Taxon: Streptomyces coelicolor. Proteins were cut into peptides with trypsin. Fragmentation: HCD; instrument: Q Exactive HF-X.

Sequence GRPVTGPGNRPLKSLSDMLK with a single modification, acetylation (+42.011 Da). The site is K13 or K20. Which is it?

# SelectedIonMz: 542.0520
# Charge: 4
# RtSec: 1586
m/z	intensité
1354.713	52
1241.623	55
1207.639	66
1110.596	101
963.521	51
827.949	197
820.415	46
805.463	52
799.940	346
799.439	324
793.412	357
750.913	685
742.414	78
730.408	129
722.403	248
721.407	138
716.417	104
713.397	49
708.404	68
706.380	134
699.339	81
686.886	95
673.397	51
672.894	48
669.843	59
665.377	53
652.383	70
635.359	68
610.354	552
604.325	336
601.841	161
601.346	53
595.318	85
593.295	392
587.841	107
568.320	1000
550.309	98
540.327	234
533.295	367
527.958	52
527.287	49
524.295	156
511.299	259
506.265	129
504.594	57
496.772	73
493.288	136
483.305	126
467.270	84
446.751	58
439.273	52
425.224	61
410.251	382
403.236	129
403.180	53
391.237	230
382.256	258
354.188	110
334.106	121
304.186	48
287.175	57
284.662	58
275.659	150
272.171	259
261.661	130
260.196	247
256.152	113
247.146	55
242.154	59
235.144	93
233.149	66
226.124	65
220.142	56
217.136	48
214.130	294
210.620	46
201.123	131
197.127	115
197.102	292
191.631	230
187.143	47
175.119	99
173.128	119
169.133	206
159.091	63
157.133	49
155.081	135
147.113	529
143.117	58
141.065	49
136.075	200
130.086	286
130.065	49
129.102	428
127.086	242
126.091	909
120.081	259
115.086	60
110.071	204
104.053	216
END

The assignment to K13 agrees with y1 at 147.113, y5 at 593.295 and y7 at 793.412, while the assignment to K20 does not. The site turns out to be K13: GRPVTGPGNRPLK(ac)SLSDMLK.

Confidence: 99%
Interpreted peaks: b6 568.320, immonium K(ac)-NH3 126.091, y13²⁺ 750.913, y1 147.113, y1-H2O 129.102, y5 593.295, b4 410.251, y14³⁺ 533.295, y7 793.412, y14²⁺ 13C 799.940, y14²⁺ 799.439, b2 214.130, b2-NH3 197.102, y1-NH3 130.086, b5 511.299, a4 382.256, precursor³⁺ 722.403, y2 260.196, int. GP-CO 127.086, a6 540.327, y3 391.237, immonium M 104.053, int. PV-CO 169.133, y15²⁺ 827.949, b12²⁺ 601.841, b6-H2O²⁺ 275.659, b14-H2O²⁺ 721.407, b5-H2O 493.288, int. GP 155.081, y6 706.380, int. VT 201.123, b14²⁺ 730.408, y4 506.265, a5 483.305, int. SDM 334.106, int. VT-CO 173.128, int. PV 197.127, b5²⁺ 256.152, b6-H2O 550.309, b10²⁺ 496.772, int. PGNRPL 635.359, int. PGNR 425.224, immonium K(ac) 143.117, b6²⁺ 284.662, b5-H2O²⁺ 247.146, b7 665.377, int. SLSD 403.180, y8 963.521, y12-H2O²⁺ 713.397